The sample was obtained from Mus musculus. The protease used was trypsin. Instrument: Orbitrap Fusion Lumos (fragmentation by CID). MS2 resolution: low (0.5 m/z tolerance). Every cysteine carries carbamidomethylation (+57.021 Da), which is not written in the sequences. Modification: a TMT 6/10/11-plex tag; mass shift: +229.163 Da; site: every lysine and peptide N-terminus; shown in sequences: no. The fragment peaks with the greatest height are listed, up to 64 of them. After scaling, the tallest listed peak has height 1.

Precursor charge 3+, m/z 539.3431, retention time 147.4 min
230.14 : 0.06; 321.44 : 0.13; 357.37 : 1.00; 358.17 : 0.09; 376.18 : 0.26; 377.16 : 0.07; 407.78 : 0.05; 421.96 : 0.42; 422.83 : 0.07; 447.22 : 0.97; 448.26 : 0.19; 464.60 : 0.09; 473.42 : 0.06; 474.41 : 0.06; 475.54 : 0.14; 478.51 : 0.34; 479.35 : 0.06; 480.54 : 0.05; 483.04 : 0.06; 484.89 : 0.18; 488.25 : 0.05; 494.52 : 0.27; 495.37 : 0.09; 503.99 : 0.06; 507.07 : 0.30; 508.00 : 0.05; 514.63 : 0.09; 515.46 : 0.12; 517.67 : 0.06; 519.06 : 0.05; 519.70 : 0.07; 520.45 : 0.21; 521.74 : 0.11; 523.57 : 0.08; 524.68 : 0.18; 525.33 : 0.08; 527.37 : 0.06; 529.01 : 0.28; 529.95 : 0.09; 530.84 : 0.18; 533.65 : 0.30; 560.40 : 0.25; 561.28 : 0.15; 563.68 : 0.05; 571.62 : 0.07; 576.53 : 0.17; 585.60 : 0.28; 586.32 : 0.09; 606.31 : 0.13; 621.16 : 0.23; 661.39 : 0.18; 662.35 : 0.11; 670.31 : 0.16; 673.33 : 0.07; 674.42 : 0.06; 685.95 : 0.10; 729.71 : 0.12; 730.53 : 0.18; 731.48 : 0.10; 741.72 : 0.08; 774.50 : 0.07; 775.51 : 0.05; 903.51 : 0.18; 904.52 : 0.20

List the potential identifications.
1. RVLDELTLAK [very strong, 99%]

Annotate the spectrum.
* 357.37 = b4^2+
* 376.18 = y1
* 377.16 = y1 M+1
* 421.96 = b5^2+
* 447.22 = y2
* 448.26 = y2 M+1
* 478.51 = b6^2+
* 519.70 = b7-18^2+
* 529.01 = b7^2+
* 533.65 = prec-18^3+
* 560.40 = y3
* 576.53 = b8-18^2+
* 585.60 = b8^2+
* 661.39 = y4
* 774.50 = y5
* 903.51 = y6

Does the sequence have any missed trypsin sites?
1: after R1.

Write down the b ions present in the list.
b4, b5, b6, b7 and b8.

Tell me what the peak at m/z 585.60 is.
Identity of m/z 585.60: b8^2+ - the first 8 residues (RVLDELTL), charge 2+.

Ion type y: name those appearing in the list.
y1, y2, y3, y4, y5 and y6.